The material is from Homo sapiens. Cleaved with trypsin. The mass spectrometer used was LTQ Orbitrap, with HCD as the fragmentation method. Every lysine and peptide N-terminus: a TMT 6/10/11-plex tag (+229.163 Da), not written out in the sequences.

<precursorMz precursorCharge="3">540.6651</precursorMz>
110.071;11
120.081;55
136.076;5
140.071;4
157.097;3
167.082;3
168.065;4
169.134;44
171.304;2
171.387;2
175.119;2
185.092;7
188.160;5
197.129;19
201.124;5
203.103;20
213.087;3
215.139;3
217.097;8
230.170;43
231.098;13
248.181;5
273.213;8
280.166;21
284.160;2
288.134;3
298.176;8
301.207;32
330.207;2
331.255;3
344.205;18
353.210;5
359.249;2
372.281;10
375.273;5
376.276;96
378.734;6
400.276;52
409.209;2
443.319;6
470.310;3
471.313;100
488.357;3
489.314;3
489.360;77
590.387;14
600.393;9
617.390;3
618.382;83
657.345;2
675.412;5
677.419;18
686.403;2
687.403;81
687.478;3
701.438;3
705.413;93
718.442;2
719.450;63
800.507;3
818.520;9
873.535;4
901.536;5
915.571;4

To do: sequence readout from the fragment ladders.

Precursor m/z 540.6651 at 3+ works out to 1618.973 Da neutral mass.

Stepping through the y ions from the C-terminus, beginning from water plus a proton (19.018):
y1 376.276: +357.258 = K(+229.16)
y2 489.360: +113.084 = L/I
y4 719.450: +230.090 = perhaps E + T, or M + V (order unknown)
y5 818.520: +99.070 = V
y6 915.571: +97.051 = P
End of the y ladder to MH+: 704.41 = an unassigned stretch

b ladder from the N-terminus, baseline proton = 1.007:
b1 301.207: +300.200 = A with the terminal +229.16
b2 400.276: +99.069 = V
b3 471.313: +71.037 = A
b4 618.382: +147.069 = F
b5 705.413: +87.031 = S
b7 901.536: +196.123 = perhaps P + V (order unknown)

What the steps support is AVAFSPV[gap 230.090]LK; they leave the rest open. Leu and Ile weigh the same, so both are written L.

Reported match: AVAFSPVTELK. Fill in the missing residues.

230.090 Da is TE, whose residues add up to 230.090.
Calculated mass 1618.970 Da; observed 1618.973 Da.

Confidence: very high, 99%
Fragment ions: b3 471.31; y1 376.28; b5 705.41; b4 618.38; b5-H2O 687.40; y2 489.36; y4 719.45; F immonium 120.08; b2 400.28; int PV-CO 169.13; cleaved tag 230.17; b1 301.21; int PVT-H2O 280.17; int TE-CO 203.10; int PV 197.13; a5 677.42; a4 590.39; int TE 231.10; a2 372.28; y3-H2O 600.39; y5 818.52; a1 273.21; int PVT 298.18; int SP 185.09; a3 443.32; int VT 201.12; b7 901.54; y6 915.57; a7 873.54; int SP-CO 157.10; int TE-H2O 213.09; y5-H2O 800.51; y4-H2O 701.44; int SP-H2O 167.08; int SPV 284.16; y1-NH3 359.25